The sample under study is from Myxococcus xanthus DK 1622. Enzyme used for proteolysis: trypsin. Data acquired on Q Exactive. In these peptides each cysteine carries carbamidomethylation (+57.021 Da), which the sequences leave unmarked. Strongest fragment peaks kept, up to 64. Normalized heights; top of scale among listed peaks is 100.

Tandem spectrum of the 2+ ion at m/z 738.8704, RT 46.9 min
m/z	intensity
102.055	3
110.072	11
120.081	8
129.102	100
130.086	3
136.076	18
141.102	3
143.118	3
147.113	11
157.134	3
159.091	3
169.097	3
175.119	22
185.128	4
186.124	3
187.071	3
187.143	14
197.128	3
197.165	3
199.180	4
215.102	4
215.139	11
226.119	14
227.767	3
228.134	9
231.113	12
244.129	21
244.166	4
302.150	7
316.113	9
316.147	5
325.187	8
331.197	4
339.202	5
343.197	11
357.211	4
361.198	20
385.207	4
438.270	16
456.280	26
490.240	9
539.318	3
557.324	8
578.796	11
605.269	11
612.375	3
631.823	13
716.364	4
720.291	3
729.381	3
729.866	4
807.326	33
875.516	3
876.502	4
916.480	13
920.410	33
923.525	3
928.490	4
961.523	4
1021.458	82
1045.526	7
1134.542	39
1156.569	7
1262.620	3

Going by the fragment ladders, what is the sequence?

The neutral mass is 1475.726 Da for the 2+ precursor at m/z 738.8704.

y series (read from the C-terminus; start 19.018, water plus a proton):
y1 175.119: +156.101 = R
y2 361.198: +186.079 = W
y3 490.240: +129.042 = E
y4 605.269: +115.029 = D
y5 720.291: +115.022 = D
y6 807.326: +87.035 = S
y7 920.410: +113.084 = L/I
y8 1021.458: +101.048 = T
y9 1134.542: +113.084 = L/I
From the last y ion to the whole peptide (MH+): 342.19 = maybe R + W; order not shown

b series from the N-terminal end, starting value H+ (1.007):
b2 215.102: +214.095 = maybe D + V; order not shown
b3 343.197: +128.095 = K
b4 456.280: +113.083 = L/I
b5 557.324: +101.044 = T

Result: {214.095}KLTLSDDEWR, incomplete where a mass is shown. L is written for L/I.

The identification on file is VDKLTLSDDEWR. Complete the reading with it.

VD weighs 214.095, for the gap of 214.095.
The whole peptide comes to 1475.726 Da, against 1475.726 measured.

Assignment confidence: 99%
Fragment ions: y1 (175.119); y2 (361.198); y3 (490.240); y4 (605.269); y5 (720.291); y6 (807.326); y7 (920.410); y8 (1021.458); y9 (1134.542); y10++ (631.823); b2 (215.102); b3 (343.197); b4 (456.280); b5 (557.324); b3-H2O (325.187); b4-H2O (438.270); b5-H2O (539.318); parent-H2O++ (729.866); internal LT-CO (187.143); internal LT-H2O (197.128); internal LT (215.139); internal DK (244.129); internal LSD (316.147); internal DKL (357.211); immonium E (102.055); immonium W (159.091)